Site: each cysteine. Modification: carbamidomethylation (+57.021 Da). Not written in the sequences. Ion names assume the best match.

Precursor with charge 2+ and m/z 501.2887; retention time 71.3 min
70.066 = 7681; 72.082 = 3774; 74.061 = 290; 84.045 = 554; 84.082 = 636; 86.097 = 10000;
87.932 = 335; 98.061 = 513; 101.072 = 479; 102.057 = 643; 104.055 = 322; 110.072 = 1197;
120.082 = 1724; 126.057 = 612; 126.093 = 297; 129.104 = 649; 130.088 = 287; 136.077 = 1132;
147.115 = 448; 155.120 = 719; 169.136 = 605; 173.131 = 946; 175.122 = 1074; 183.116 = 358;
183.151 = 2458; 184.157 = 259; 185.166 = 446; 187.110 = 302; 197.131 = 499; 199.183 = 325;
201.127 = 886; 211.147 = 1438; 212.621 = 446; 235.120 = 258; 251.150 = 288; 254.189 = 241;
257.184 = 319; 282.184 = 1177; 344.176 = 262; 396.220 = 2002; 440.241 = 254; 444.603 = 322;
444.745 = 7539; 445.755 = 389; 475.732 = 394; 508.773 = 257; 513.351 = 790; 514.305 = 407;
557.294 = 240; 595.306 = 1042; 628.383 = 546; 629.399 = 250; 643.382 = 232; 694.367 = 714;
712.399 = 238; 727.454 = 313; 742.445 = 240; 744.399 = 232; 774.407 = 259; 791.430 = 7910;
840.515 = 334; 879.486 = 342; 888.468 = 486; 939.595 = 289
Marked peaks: y1 +R at 175.122 | y4 +SFW at 595.306 | y6 +PV at 791.430 | y6^2 at 396.220 | y7^2 +P at 444.745 | b2 +IP at 211.147 | y2-NH3 at 344.176 | y6-NH3 at 774.407 | a2 at 183.151 | internal PV-CO at 169.136 | internal VS at 187.110 | internal PV at 197.131 | P immonium at 70.066 | V immonium at 72.082 | L/I immonium at 86.097 | F immonium at 120.082
Suggested sequence: IPPVSFWR (0.98)
PTMs: none | Chemical formula: C50H72N12O10 | Monoisotopic mass: 1000.5494 Da | Error: +13.4 ppm | Protein match: ATP-dependent translocase ABCB1 (ABCB1, P08183) | Position in protein: 692-699 | Precursor neutral mass: 1000.563 Da | Cleavage: one end was not made by the enzyme

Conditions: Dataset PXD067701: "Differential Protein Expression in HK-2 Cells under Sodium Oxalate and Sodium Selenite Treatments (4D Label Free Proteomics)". The sample under study is from Homo sapiens. Experimental condition: strain: HK-2; material: cells. Enzymatic digestion was performed using trypsin. MS2 spectra: HCD, acquired on Q Exactive.